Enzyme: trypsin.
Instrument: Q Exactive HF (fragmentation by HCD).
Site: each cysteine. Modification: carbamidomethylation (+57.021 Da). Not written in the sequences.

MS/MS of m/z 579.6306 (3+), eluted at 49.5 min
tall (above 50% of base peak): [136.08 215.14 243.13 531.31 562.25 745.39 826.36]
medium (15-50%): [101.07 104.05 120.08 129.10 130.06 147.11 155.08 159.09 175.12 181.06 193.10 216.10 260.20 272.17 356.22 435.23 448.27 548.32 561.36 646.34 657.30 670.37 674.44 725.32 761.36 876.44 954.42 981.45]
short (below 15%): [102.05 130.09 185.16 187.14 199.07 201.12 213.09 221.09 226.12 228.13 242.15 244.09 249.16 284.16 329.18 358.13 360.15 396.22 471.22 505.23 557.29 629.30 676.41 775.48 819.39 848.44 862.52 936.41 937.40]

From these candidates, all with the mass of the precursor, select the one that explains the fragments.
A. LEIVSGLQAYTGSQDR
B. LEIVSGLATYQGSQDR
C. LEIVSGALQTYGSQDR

Option C: LEIVSGALQTYGSQDR.

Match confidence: 0.99
Peak identities: 136.08 imm Y | 562.25 y5 | 243.13 b2 | 826.36 y7 | 215.14 a2 | 175.12 y1 | 725.32 y6 | 101.07 imm Q | 670.37 b7 | 216.10 SGA internal | 356.22 b3 | 954.42 y8 | 937.40 y8-NH3 | 936.41 y8-H2O | 242.15 GAL internal | 102.05 imm E | 329.18 SGAL internal | 505.23 y4